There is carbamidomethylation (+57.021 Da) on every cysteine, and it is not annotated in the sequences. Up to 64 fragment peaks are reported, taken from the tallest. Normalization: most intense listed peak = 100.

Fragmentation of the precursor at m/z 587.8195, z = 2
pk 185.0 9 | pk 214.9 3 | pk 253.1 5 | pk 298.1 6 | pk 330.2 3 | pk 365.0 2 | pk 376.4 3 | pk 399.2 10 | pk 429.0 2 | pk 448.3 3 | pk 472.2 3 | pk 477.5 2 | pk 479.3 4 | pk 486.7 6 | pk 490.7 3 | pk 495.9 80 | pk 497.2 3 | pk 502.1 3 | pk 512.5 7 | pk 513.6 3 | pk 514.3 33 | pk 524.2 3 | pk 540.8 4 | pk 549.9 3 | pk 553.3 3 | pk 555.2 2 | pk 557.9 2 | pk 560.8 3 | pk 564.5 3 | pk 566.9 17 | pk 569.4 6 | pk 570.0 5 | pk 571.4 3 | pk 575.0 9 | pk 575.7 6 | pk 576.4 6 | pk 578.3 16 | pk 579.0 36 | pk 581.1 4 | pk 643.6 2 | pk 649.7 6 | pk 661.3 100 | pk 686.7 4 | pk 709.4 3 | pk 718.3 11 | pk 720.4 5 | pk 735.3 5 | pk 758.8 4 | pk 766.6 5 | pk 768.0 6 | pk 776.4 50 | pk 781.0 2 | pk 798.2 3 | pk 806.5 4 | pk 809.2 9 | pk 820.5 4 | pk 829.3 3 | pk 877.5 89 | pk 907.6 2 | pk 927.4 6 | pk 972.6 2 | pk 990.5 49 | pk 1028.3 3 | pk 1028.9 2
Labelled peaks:
y3 +QTK: 376.4
y6 +PST: 661.3
y7 +D: 776.4
y8 +T: 877.5
y9 +I: 990.5
y9(2+): 495.9
b2 +AI: 185.0
b3 +I: 298.1
b4 +T: 399.2
b5 +D: 514.3
b9: 927.4
y9-18: 972.6
prec-18(2+): 579.0
Ranking:
* AIITDPSTQTK	99%
PTMs: none
Chemical formula: C50H87N13O19
Share of listed intensity explained: 68%
Protein match: Aldehyde-alcohol dehydrogenase (adhE, A0A136WFY6)
Location: 626-636
Protein's organism: Anaerotignum neopropionicum
Precursor neutral mass: 1173.624 Da
Residues whose order the peaks leave open: A1-I2, P6-T8, T10-K11

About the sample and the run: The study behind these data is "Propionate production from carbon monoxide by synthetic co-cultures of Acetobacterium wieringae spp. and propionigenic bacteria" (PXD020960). The study's record names Acetobacterium wieringae and Anaerotignum neopropionicum DSM 3847. Sample details: strain: Acetobacterium wieringae strain JM + Anaerotignum neopropionicum DSM 3847; material: cell pellet; treatment: carbon monoxide with 20 mM acetate; medium: basal medium with 1 mM formate, 0.1 g/L yeast extract, 20 mM acetate, CO/N2/CO2 (50:30:20) headspace; time: day 15; extract: SDS lysate, in-gel trypsin digest; fraction: gel slice 1. Enzyme used for proteolysis: trypsin. Fragmentation was carried out by CID, with LTQ Orbitrap as the instrument. Fragment m/z values are accurate only to about 0.5.